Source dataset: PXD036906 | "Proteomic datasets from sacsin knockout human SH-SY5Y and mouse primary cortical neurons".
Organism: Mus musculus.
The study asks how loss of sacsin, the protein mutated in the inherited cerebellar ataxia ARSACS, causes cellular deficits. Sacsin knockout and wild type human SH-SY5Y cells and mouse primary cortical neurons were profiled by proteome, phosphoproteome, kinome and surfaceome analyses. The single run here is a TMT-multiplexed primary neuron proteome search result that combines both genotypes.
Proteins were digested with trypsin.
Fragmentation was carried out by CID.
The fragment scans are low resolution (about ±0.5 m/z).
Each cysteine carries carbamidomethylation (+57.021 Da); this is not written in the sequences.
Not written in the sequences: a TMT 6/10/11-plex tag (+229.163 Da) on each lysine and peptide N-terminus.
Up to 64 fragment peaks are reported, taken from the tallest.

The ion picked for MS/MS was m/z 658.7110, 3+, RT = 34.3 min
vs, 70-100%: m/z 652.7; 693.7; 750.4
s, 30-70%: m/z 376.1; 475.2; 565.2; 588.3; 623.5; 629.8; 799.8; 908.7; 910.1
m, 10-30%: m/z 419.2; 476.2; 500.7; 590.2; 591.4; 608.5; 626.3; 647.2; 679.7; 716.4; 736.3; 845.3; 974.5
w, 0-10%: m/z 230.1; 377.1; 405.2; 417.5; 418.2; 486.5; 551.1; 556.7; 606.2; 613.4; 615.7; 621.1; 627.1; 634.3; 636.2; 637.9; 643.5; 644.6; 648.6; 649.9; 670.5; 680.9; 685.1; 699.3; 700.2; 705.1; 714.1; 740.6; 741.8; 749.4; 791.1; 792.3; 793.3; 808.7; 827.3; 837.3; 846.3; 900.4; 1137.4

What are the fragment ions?
652.7 precursor-H2O^3
693.7 b9^2
750.4 b10^2
475.2 y2
565.2 b7^2
629.8 b8^2
799.8 b11^2
376.1 y1
588.3 y3
716.4 y4
500.7 b6^2 or b10^3
845.3 y5
419.2 b5^2
974.5 y6
476.2 y2 iso1
837.3 b5
741.8 b10-NH3^2 or b10-H2O^2
637.9 y8^2
791.1 b11-H2O^2
1137.4 y7
377.1 y1 iso1
613.4 b3
846.3 y5 iso1
827.3 y5-H2O

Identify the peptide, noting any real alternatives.
1. RNISHYEEQLVK, 99%

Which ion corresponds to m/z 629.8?
m/z 629.8 corresponds to b8^2, i.e. the first 8 residues (RNISHYEE), charge 2+.